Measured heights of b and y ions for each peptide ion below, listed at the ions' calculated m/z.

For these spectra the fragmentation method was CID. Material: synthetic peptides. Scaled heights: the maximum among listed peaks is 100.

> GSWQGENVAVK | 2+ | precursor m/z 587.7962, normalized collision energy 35
246.181 12 y2
317.218 17 y3
330.190 2 y6++
331.140 7 b3
416.287 5 y4
422.730 4 y8++
459.199 19 b4
516.220 86 b5
530.330 17 y5
559.285 4 y10++
645.263 3 b6
659.372 10 y6
716.394 100 y7
759.306 4 b7
844.452 38 y8
858.374 8 b8
929.411 7 b9
1028.480 23 b10
1030.532 6 y9

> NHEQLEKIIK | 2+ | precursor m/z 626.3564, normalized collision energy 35
252.109 19 b2
260.197 16 y2
372.255 1 y6++
373.281 5 y3
376.172 6 b6++
381.152 12 b3
436.284 1 y7++
440.220 6 b7++
496.762 29 b8++
501.376 18 y4
509.210 9 b4
553.304 35 b9++
569.335 33 y9++
622.294 10 b5
630.419 4 y5
743.503 8 y6
751.337 23 b6
871.561 17 y7
879.432 10 b7
992.516 20 b8
1000.604 38 y8
1105.600 100 b9
1137.663 1 y9

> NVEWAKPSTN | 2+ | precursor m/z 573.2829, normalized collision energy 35
214.119 45 b2
234.108 2 y2
309.166 2 y6++
321.140 1 y3
343.161 41 b3
402.206 1 y7++
413.216 2 b7++
418.193 62 y4
466.727 14 y8++
507.256 6 b9++
516.261 8 y9++
529.241 44 b4
546.288 58 y5
600.278 51 b5
617.325 69 y6
728.373 29 b6
803.405 80 y7
825.425 1 b7
912.457 3 b8
932.447 100 y8
1013.505 12 b9
1031.516 1 y9

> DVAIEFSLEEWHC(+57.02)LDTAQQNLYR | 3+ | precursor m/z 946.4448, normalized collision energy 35
283.158 1 y4++
286.140 6 b3
338.182 18 y2
347.188 1 y5++
399.224 7 b4
411.217 4 y6++
446.735 2 y7++
451.266 6 y3
497.259 4 y8++
528.266 8 b5
554.773 4 y9++
565.309 21 y4
611.315 2 y10++
675.335 10 b6
691.330 5 y11++
693.368 28 y5
728.841 3 b12++
759.860 15 y12++
762.367 11 b7
808.856 10 b13++
821.426 43 y6
852.899 13 y13++
865.398 8 b14++
875.451 14 b8
892.464 23 y7
917.420 27 y14++
922.912 15 b15++
973.435 27 b16++
981.942 32 y15++
993.511 21 y8
1004.494 11 b9
1008.954 20 b17++
1038.484 18 y16++
1072.983 10 b18++
1082.000 18 y17++
1108.538 24 y9
1133.536 7 b10
1137.013 11 b19++
1155.534 55 y18++
1194.034 7 b20++
1220.055 100 y19++
1250.576 73 b21++
1276.597 32 y20++
1312.116 14 y21++
1319.615 10 b11
1332.108 13 b22++
1361.650 2 y22++
1381.653 1 y11
1456.674 4 b12
1518.712 1 y12
1616.705 1 b13
1704.791 1 y13
1729.789 5 b14
1833.834 1 y14
1844.816 2 b15
1945.864 1 b16

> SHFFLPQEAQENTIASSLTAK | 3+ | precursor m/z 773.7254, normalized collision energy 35
218.150 1 y2
225.098 1 b2
260.121 1 b4++
260.160 1 y5++
303.676 1 y6++
316.663 1 b5++
319.198 8 y3
339.195 1 y7++
365.190 1 b6++
372.167 6 b3
395.737 1 y8++
429.219 2 b7++
432.282 7 y4
446.261 1 y9++
493.740 9 b8++
503.282 1 y10++
519.235 27 b4
519.314 27 y5
529.259 13 b9++
606.346 40 y6
632.319 77 b5
667.352 8 y13++
677.383 100 y7
729.372 4 b6
731.873 6 y14++
765.355 21 b13++
790.467 47 y8
857.415 66 b15++
857.430 66 b7
891.515 24 y9
944.447 12 b17++
974.505 2 y18++
986.473 12 b8
1005.557 25 y10
1048.039 2 y19++
1057.510 17 b9
1116.568 7 y20++
1134.600 17 y11
1185.569 8 b10
1262.659 8 y12
1314.611 4 b11
1333.696 2 y13
1428.654 1 b12
1462.738 1 y14
1529.702 1 b13
1642.786 1 b14

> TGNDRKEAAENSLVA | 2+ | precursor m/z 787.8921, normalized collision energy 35
273.119 2 b3
302.207 1 y3
388.146 7 b4
389.239 1 y4
401.196 1 b7++
472.233 2 b9++
503.282 1 y5
516.272 1 y10++
536.755 3 b10++
544.247 4 b5
593.776 8 b11++
594.323 9 y11++
632.325 2 y6
637.292 11 b12++
672.342 12 b6
693.834 57 b13++
703.362 2 y7
708.857 2 y13++
737.368 3 y14++
743.368 100 b14++
774.399 2 y8
801.385 12 b7
872.422 14 b8
903.442 1 y9
943.459 16 b9
1031.537 2 y10
1072.502 19 b10
1186.545 5 b11
1187.638 9 y11
1273.577 2 b12
1302.665 1 y12
1386.661 1 b13